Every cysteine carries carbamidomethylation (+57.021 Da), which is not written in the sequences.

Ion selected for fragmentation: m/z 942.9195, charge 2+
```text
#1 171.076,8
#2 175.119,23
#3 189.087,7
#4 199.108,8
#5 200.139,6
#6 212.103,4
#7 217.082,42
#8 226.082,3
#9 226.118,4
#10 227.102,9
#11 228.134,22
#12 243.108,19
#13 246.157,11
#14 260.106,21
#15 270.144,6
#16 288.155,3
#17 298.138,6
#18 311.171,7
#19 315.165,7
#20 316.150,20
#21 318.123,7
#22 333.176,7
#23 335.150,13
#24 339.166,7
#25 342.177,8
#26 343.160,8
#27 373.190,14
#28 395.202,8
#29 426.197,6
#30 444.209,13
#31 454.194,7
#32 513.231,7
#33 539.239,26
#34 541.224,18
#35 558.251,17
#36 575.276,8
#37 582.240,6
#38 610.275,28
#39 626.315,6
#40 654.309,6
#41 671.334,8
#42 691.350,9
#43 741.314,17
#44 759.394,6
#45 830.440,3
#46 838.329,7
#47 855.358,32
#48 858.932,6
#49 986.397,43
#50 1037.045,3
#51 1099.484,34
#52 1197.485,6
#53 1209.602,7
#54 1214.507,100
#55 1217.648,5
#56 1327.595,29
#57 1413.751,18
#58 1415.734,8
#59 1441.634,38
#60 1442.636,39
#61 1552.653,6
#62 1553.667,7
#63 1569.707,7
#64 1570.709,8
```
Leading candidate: TDVQNIDLMNMAGFCR
Reliability: 99%
Runners-up: n/a
Elemental formula: C77H125N23O26S3
Mass error: -4.4 ppm
Intensity explained: 76%
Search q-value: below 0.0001
Source protein: SMc04008-like domain-containing protein (SPO3602, Q5LMG1)
Precursor neutral mass: 1883.824 Da
Residues the ladder does not order: T1-D2, G13-F14
Identified fragments: {"175.119": "y1", "335.150": "y2", "539.239": "y4", "610.275": "y5", "741.314": "y6", "855.358": "y7", "986.397": "y8", "1099.484": "y9", "1214.507": "y10", "1327.595": "y11", "1441.634": "y12", "1569.707": "y13", "217.082": "b2", "316.150": "b3", "444.209": "b4", "558.251": "b5", "671.334": "b6", "318.123": "y2-NH3", "838.329": "y7-NH3", "1197.485": "y10-NH3", "298.138": "b3-H2O", "426.197": "b4-H2O", "541.224": "b5-NH3", "654.309": "b6-NH3", "189.087": "a2", "288.155": "a3", "200.139": "int VQ-CO", "228.134": "int VQ", "243.108": "int QN", "260.106": "int MAG", "342.177": "int VQN", "343.160": "int DVQ", "1442.636": "y12 M+1", "1570.709": "y13 M+1"}
Probably co-isolated: GIPETGTTTFRPPYSPIAIAALGAGGEGK, 3+, precursor 943.83. Ions: y3 333.176, y7 575.276, y9 759.394, y10 830.440

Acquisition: Species listed for the study: Alteromonas macleodii and Ruegeria pomeroyi DSS-3. Conditions of this sample: strain: DSS-3; material: cells; medium: acetate. Cleavage enzyme: trypsin. Mass spectrometer: Orbitrap Fusion.